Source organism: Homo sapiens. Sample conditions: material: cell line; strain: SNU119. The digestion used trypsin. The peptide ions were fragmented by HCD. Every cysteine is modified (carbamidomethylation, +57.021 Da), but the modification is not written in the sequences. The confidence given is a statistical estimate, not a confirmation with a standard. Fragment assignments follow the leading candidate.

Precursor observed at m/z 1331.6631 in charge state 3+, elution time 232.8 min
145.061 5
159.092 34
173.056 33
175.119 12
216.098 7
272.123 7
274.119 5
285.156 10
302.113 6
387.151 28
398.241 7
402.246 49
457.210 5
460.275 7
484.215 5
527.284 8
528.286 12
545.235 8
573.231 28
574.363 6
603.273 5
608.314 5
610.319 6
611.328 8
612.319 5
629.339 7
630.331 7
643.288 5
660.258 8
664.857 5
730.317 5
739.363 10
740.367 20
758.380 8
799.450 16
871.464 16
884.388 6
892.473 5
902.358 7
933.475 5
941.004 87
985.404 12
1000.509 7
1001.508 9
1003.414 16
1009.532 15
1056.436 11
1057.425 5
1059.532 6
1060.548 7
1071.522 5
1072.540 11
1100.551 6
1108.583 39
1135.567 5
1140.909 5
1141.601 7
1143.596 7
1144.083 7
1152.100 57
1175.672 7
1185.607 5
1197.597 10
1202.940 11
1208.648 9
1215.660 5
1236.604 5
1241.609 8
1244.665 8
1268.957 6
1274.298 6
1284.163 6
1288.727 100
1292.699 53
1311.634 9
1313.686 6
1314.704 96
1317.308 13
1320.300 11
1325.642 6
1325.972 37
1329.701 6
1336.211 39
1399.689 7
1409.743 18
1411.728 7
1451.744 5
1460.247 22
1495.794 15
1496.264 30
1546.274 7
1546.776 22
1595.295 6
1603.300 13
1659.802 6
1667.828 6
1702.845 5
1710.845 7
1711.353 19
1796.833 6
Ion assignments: a_1 = 145.061 | immonium W = 159.092 | b_1 = 173.056 | y_1 = 175.119 | int SQ = 216.098 | b_2 = 272.123 | int WS = 274.119 | int DW = 302.113 | b_3 = 387.151 | y_3 = 402.246 | a_4 = 545.235 | b_4 = 573.231 | y_10++ = 608.314 | b_5 = 660.258 | y_11++ = 664.857 | y_14++ = 799.450 | y_16++ = 892.473 | b_7 = 902.358 | y_17++ = 941.004 | b_8-H2O = 985.404 | y_18-H2O++ = 1000.509 | b_8 = 1003.414 | y_18++ = 1009.532 | b_9-H2O = 1056.436 | b_9-NH3 = 1057.425 | y_9 = 1059.532 | y_20++ = 1108.583 | y_21-NH3++ = 1143.596 | y_21++ = 1152.100 | y_10-H2O = 1197.597 | y_33+++ = 1202.940 | y_22++ = 1208.648 | y_35+++ = 1274.298 | y_24-NH3++ = 1284.163 | y_24++ = 1292.699 | precursor-H2O+++ = 1325.642 | precursor-NH3+++ = 1325.972 | y_25++ = 1336.211 | y_26++ = 1409.743 | y_27-NH3++ = 1451.744 | y_27++ = 1460.247 | y_28++ = 1495.794 | y_29++ = 1546.274 | y_29++ iso1 = 1546.776 | y_30++ = 1603.300 | y_32++ = 1710.845 | y_32++ iso1 = 1711.353
Peptide matches:
1. (+43.01)-EVDWSQNTATFSPAISPTHPGEGLVLRPLCTADLNR (0.99)
Modifications: carbamylation on the N-terminus; Chemical formula: C173H270N50O57S; Calculated mass: 3991.9487 Da; Mass error: +4.7 ppm; Matched intensity: 59%; Bonds covered: 24 of 35; Protein: Glucosamine 6-phosphate N-acetyltransferase (GNPNAT1, Q96EK6); Protein's organism: Homo sapiens; Observed mass: 3991.967 Da; Order taken from the database: P13-A14, P17-T18, G21-E22, G23-V25, P28-D33, L34-N35